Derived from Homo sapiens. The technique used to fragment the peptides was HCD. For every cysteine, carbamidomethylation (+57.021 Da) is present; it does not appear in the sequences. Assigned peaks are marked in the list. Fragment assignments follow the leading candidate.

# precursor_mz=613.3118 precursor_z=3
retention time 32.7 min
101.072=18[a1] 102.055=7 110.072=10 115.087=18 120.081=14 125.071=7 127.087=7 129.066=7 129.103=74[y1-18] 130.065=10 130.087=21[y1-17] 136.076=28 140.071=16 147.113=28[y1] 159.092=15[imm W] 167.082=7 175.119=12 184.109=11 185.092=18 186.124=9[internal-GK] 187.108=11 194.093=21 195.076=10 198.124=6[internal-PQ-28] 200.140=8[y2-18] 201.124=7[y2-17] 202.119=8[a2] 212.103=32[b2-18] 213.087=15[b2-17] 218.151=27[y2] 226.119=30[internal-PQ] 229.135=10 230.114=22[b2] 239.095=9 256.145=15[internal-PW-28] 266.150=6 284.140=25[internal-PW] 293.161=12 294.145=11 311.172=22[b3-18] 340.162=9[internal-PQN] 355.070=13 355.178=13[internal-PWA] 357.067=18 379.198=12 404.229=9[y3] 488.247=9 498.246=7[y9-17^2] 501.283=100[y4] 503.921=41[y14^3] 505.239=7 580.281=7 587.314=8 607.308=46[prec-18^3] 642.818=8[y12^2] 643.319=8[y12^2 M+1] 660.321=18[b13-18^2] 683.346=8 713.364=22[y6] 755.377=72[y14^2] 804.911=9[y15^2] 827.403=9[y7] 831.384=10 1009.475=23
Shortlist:
* QTVPQNTGGKNPDPWAK | 99%
Modified residues: none
Chemical formula: C80H124N24O26
Precursor mass error: +0.9 ppm
Matched intensity: 67%
Protein match: Serotransferrin (TF, P02787)
Location: 555-571
Taxon: Homo sapiens
Observed mass: 1836.914 Da